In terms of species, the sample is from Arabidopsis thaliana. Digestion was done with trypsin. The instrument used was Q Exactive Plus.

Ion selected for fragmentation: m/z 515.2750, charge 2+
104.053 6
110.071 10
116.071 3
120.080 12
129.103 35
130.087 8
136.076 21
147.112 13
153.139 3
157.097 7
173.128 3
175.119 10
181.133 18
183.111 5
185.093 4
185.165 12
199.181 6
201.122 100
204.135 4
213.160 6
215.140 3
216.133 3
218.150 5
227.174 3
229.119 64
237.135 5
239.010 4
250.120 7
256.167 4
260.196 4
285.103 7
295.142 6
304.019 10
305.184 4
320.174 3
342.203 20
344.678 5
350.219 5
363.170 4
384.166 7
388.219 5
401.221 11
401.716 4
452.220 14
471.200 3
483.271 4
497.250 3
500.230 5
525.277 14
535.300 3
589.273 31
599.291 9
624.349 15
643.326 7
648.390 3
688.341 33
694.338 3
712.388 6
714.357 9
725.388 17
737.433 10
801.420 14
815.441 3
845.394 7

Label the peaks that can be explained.
218.15: y2 | 305.18: y3 | 452.22: y4 | 589.27: y5 | 295.14: y5++ | 688.34: y6 | 344.68: y6++ | 801.42: y7 | 401.22: y7++ | 229.12: b2 | 342.20: b3 | 388.22: y4-CH4SO | 525.28: y5-CH4SO | 624.35: y6-CH4SO | 737.43: y7-CH4SO | 201.12: a2 | 185.17: int. IV-CO | 199.18: int. LI-CO | 213.16: int. IV | 216.13: int. SK | 227.17: int. LI | 237.14: int. VH | 285.10: int. HM[+15.9949] | 350.22: int. IVH | 363.17: int. M[+15.9949]SK | 471.20: int. VHM[+15.9949]S | 500.23: int. HM[+15.9949]SK | 104.05: Imm-M | 110.07: Imm-H

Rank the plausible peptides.
DLIVHM[+15.9949]SKA
Confidence: firm

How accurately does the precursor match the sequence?
+2.9 ppm, based on a calculated m/z of 515.2735.

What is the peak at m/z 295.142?
The signal at m/z 295.142 is annotated y5++: the last 5 residues (HMSKA), charge 2+.

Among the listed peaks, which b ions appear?
b2 and b3.

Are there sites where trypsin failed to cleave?
The number of missed sites is 1: after K8.